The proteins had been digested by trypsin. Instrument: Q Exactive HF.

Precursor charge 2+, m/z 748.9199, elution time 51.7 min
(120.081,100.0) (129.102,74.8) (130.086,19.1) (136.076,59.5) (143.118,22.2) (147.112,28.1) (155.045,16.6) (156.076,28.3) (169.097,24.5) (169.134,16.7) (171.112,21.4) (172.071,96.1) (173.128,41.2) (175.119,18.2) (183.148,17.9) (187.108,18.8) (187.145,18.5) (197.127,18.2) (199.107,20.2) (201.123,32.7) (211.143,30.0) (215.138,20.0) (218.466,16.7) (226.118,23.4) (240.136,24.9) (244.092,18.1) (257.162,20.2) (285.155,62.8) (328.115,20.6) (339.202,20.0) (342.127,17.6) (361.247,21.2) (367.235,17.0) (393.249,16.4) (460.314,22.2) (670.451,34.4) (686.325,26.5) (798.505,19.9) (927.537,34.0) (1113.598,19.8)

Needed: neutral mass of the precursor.
That works out to 1495.825 Da: (m/z − 1.00728) × 2.

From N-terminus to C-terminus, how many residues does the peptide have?
Residues: 15.

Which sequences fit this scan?
GNLVDAEGAPIVTLK (confident)

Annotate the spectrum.
* 129.102 = y1-H2O
* 130.086 = y1-NH3
* 147.112 = y1
* 155.045 = b2-NH3
* 172.071 = b2
* 226.118 = int(GAP)
* 257.162 = a3
* 285.155 = b3
* 339.202 = int(GAPI)
* 361.247 = y3
* 460.314 = y4
* 670.451 = y6
* 798.505 = y8
* 927.537 = y9
* 1113.598 = y11

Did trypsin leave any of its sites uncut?
None were missed.

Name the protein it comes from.
Aspartate--tRNA ligase, cytoplasmic (Aud_000384, A0A8E0UVS8, Aspergillus udagawae), residues 208 to 222; the same sequence is also encoded elsewhere (other genes: 5).

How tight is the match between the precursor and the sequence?
The theoretical value, m/z 748.9196, yields a relative error of +0.4 ppm.